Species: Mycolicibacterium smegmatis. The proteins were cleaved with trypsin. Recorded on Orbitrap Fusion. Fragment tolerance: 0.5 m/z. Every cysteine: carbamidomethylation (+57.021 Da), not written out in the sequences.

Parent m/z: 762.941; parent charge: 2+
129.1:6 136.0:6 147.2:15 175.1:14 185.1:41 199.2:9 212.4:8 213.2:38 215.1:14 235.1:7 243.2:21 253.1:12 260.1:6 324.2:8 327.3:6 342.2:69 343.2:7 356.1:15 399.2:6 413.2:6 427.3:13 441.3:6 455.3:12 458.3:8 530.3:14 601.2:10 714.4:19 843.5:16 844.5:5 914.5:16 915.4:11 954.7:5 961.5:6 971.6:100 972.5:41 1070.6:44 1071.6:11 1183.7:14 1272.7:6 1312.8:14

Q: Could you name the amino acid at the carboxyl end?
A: It is arginine (R).

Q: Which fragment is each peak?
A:
175.1,y1
185.1,a2
213.2,b2
324.2,b3-H2O
342.2,b3
399.2,y3-NH3
413.2,y7-H2O^2
427.3,a4
455.3,b4
530.3,y4
601.2,y5
714.4,y6
843.5,y7
844.5,y7 M+1
914.5,y8
915.4,y8 M+1
971.6,y9
972.5,y9 M+1
1070.6,y10
1071.6,y10 M+1
1183.7,y11
1312.8,y12

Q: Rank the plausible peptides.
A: VIELVGAELANQLR [high]

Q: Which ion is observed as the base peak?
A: m/z 971.6 corresponds to y9, i.e. the last 9 residues (GAELANQLR), charge 1+.